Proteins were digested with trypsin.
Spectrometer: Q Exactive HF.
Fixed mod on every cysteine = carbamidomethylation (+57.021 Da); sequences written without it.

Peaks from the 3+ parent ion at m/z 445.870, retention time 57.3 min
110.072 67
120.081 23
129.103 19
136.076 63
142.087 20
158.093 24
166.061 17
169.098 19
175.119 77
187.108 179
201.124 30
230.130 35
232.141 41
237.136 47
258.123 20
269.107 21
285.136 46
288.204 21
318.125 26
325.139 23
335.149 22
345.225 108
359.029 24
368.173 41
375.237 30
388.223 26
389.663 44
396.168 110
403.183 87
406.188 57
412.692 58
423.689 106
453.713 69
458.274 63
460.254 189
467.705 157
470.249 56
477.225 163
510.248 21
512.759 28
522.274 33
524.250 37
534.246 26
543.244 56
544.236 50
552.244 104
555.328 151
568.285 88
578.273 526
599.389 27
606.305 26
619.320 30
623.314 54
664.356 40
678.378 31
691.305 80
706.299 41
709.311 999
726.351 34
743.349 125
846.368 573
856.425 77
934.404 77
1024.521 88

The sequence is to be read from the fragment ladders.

Neutral mass 1334.588 Da (precursor m/z 445.870, 3+).

From the C-terminus, the y series, with water plus one proton (19.018) as its origin:
y1 175.119: +156.101 = R
y2 335.149: +160.030 = C(+57.02)
y3 406.188: +71.039 = A
y4 477.225: +71.037 = A
y5 578.273: +101.048 = T
y6 709.311: +131.038 = M
y7 846.368: +137.057 = H
From the final y ion to the whole peptide (MH+): 489.23 = an open gap

From these steps alone: (489.23 Da)HMTAACR.

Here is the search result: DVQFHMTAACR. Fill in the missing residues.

The gap of 489.23 is DVQF, calculated 489.222.
The whole peptide comes to 1334.586 Da, against 1334.588 measured.

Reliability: 99%
Fragment annotation:
110.072 → Imm-H
120.081 → Imm-F
158.093 → y1-NH3
175.119 → y1
187.108 → a2
269.107 → int HM
285.136 → int FH
318.125 → y2-NH3
335.149 → y2
406.188 → y3
423.689 → y7++
477.225 → y4
544.236 → int QFHM
552.244 → y9-H2O++
578.273 → y5
691.305 → y6-H2O
709.311 → y6
846.368 → y7